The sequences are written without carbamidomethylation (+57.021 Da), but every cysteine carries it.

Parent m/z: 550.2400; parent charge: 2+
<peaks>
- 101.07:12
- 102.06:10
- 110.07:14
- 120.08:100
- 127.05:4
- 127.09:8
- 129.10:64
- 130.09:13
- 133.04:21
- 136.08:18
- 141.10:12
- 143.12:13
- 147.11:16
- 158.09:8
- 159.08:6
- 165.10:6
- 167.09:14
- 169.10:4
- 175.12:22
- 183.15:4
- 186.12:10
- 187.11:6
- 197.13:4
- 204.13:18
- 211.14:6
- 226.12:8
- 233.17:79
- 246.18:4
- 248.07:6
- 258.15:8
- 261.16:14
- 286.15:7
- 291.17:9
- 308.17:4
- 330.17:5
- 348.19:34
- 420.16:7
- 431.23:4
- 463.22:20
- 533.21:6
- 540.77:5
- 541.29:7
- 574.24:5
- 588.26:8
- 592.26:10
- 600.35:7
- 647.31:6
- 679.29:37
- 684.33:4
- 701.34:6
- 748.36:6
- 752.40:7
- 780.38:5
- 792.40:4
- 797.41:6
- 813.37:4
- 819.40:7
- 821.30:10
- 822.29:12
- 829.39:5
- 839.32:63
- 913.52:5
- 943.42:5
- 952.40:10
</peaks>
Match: FLCSEDGSGK (prob. 99%)
Chemical formula: C45H70N12O18S | Monoisotopic mass: 1098.4652 Da | Error: +0.2 ppm | Bonds covered: 9 of 9 | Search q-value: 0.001 | Source protein: Hexokinase-2 (HK2, A2PYL6) | Protein positions: 442-451
What each peak is: 102.06 imm. E, 120.08 imm. F, 129.10 y(1)-H2O, 130.09 y(1)-NH3, 133.04 imm. C(cam), 147.11 y(1), 186.12 y(2)-H2O, 187.11 y(2)-NH3, 204.13 y(2), 233.17 a(2), 248.07 int. CS, 261.16 b(2), 291.17 y(3), 330.17 y(4)-H2O, 348.19 y(4), 420.16 y(8)²⁺, 463.22 y(5), 574.24 y(6)-H2O, 592.26 y(6), 679.29 y(7), 821.30 y(8)-H2O, 822.29 y(8)-NH3, 839.32 y(8), 952.40 y(9)

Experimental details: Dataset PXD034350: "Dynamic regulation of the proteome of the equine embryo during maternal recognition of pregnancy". The sample under study is from Equus caballus. Recorded for this sample: material: embryo (conceptus). The protease here was trypsin. The fragmentation method was HCD, and the measurements were made on Q Exactive HF.